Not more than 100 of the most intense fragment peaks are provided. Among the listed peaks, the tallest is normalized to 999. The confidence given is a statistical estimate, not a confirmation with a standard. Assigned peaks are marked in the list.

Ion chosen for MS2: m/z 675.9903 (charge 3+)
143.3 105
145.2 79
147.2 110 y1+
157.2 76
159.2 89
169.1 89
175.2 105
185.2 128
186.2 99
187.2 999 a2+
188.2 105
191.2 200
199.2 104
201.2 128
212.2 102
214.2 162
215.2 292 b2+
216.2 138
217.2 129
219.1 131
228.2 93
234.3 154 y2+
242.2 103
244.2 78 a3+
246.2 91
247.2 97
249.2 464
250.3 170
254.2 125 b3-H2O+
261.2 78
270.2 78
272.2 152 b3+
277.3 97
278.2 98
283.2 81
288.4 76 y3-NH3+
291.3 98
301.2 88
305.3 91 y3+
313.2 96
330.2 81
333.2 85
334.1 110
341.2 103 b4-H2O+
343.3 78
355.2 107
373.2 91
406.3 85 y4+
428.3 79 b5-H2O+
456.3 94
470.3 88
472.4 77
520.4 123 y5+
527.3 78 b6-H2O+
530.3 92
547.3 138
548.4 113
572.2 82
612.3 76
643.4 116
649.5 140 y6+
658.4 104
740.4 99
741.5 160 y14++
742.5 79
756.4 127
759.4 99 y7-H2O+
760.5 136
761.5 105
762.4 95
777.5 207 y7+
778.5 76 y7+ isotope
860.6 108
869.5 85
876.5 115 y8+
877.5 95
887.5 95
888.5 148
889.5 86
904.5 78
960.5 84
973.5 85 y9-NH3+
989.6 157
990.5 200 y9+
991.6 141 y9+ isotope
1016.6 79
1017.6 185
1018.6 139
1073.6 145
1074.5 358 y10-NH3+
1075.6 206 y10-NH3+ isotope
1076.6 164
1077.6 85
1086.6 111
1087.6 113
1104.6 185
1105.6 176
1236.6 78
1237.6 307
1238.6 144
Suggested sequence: DVGSSVTSTTTNVQENTASK
How sure: 99%
Formula: C80H136N24O37
Mass error: -0.4 ppm
Intensity explained: 33%
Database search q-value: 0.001
From protein: Zinc finger protein 385B isoform X1 (410079, A0A7M7R4F0)
Protein positions: 147-166
Observed mass: 2024.949 Da
Residues the ladder does not order: D1-V2, S4-V6, T7-T11

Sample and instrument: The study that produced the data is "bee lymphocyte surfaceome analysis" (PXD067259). The origin of the sample is Apis mellifera. Experimental condition: material: hemocytes; extract: cell-surface tryptic shaving peptides. The enzyme used for digestion was trypsin. Mass spectrometer: Orbitrap Exploris 240. Fragmentation method: HCD. Fragments were measured at unit resolution, so match them within 0.5 m/z.